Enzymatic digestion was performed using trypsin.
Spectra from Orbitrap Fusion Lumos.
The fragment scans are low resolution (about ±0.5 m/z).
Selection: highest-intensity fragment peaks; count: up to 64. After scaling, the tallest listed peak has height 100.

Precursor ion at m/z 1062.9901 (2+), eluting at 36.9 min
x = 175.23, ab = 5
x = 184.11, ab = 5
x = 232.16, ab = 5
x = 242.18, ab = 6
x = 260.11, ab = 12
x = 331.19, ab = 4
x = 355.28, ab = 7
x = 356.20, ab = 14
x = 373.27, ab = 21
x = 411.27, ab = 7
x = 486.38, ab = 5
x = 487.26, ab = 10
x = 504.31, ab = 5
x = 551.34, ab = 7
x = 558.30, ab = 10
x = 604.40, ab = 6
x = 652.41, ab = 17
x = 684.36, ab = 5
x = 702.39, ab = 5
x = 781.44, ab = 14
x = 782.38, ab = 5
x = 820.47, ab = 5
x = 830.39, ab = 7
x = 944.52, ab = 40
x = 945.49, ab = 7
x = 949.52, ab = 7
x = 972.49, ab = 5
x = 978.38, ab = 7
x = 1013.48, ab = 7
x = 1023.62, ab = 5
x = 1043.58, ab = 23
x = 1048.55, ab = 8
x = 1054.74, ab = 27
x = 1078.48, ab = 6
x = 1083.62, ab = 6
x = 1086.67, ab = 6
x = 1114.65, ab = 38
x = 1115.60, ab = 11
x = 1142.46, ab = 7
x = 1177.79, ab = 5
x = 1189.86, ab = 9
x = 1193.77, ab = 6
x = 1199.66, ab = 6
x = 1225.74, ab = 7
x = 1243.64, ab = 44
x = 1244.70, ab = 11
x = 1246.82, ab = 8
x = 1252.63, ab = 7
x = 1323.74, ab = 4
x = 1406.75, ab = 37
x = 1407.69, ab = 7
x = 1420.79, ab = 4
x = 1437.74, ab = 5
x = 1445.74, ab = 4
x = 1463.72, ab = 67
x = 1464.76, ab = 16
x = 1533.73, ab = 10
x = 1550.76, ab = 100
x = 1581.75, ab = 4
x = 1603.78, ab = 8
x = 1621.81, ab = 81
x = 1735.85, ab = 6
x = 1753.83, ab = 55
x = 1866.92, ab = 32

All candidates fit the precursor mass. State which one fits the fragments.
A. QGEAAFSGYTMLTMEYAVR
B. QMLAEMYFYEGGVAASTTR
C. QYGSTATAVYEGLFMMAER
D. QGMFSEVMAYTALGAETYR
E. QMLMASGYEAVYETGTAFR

The answer is E, QMLMASGYEAVYETGTAFR. Matched b and y ions per candidate: 2 for A, 5 for B, 3 for C, 3 for D and 15 for E.

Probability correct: 0.99
Explained peaks:
175.23	y1
232.16	a2
242.18	b2-H2O
260.11	b2
355.28	b3-H2O
356.20	b3-NH3
373.27	b3
486.38	b4-H2O
487.26	b4-NH3
504.31	b4
551.34	y5
558.30	b5-NH3
652.41	y6
702.39	b7-NH3
781.44	y7
782.38	y7 iso1
944.52	y8
945.49	y8 iso1
1043.58	y9
1114.65	y10
1115.60	y10 iso1
1225.74	y11-H2O
1243.64	y11
1244.70	y11 iso1
1406.75	y12
1407.69	y12 iso1
1463.72	y13
1464.76	y13 iso1
1533.73	y14-NH3
1550.76	y14
1621.81	y15
1735.85	y16-NH3